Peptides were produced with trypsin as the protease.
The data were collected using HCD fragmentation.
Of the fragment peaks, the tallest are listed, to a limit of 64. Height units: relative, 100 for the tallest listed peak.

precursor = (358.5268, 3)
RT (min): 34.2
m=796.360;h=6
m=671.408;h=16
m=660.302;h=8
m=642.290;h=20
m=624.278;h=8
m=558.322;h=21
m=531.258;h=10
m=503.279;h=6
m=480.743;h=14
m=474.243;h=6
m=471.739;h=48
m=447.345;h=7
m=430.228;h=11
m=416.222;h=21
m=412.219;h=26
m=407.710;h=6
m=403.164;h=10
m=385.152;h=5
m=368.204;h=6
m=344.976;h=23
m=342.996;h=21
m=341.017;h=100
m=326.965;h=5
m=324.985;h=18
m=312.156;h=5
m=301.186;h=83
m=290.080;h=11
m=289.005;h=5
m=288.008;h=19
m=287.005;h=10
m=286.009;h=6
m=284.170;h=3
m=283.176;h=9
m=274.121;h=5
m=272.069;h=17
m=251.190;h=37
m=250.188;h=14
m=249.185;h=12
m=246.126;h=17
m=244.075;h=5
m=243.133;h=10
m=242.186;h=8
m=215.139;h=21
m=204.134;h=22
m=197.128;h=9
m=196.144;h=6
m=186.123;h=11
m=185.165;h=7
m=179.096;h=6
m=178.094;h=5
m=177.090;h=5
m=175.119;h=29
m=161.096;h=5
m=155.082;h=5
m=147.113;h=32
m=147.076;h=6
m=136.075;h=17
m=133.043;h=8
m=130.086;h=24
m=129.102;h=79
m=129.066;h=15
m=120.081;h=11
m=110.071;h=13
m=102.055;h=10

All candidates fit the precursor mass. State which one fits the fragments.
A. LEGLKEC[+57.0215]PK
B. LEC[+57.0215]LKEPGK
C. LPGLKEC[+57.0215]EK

It is B, LEC[+57.0215]LKEPGK. Count the b and y ions that match: 4 for A, 10 for B and 2 for C.

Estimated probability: 0.99
Fragment ions: 301.186 is y(3) | 129.102 is y(1)-H2O | 471.739 is y(8)-H2O++ | 147.113 is y(1) | 412.219 is y(4)-H2O | 130.086 is y(1)-NH3 | 204.134 is y(2) | 215.139 is a(2) | 558.322 is y(5) | 416.222 is y(7)++ | 671.408 is y(6) | 480.743 is y(8)++ | 186.123 is y(2)-H2O | 430.228 is y(4) | 531.258 is int. EC[+57.0215]LK | 102.055 is imm. E | 243.133 is b(2) | 403.164 is b(3) | 283.176 is y(3)-H2O | 133.043 is imm. C(cam) | 407.710 is y(7)-NH3++ | 385.152 is b(3)-H2O